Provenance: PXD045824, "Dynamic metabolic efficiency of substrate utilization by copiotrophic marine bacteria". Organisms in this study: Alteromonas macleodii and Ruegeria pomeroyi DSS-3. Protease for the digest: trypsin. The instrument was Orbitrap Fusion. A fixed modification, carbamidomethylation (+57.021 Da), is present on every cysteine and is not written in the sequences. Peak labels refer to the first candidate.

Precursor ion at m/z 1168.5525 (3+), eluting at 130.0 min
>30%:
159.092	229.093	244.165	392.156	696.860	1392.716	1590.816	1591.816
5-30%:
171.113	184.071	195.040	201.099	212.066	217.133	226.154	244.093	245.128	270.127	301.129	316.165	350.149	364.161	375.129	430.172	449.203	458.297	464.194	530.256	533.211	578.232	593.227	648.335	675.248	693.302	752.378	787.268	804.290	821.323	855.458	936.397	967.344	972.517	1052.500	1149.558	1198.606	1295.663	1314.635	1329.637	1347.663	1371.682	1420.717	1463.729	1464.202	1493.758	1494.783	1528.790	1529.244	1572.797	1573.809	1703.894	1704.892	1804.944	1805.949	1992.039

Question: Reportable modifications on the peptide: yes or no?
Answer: The answer is no.

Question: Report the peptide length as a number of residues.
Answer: 29 residues long.

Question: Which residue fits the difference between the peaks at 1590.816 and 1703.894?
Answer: That is a gap of 113.078, so it matches leucine or isoleucine (L/I) (residue mass 113.084).

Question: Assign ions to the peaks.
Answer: y2 +PK 244.17, y4 +TL 458.30, y8 972.52, y10 +PE 1198.61, y11 +P 1295.66, y11^2 648.34, y12 +P 1392.72, y12^2 696.86, y13 +T 1493.76, y14 +P 1590.82, y15 +L 1703.89, y16 +T 1804.94, b2 +NN 229.09, b3 +Y 392.16, b4 +W 578.23, b6 +NE 821.32, y2-H2O 226.15, y14-H2O 1572.80, b2-NH3 212.07, b3-NH3 375.13, b5-NH3 675.25, b6-NH3 804.29, a2 201.10, a3 364.16, int NE 244.09, int WN 301.13, int YW 350.15, int WNE 430.17, int NYW 464.19, int TLEW 530.26, imm W 159.09, y14-H2O M+1 1573.81, y14 M+1 1591.82, y15 M+1 1704.89, y16 M+1 1805.95

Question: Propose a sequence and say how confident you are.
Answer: NNYWNEYADTLEWTLPTPPPEHTFETLPK (0.99)

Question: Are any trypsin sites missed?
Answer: No missed sites.

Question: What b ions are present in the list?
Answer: b2, b3, b4 and b6.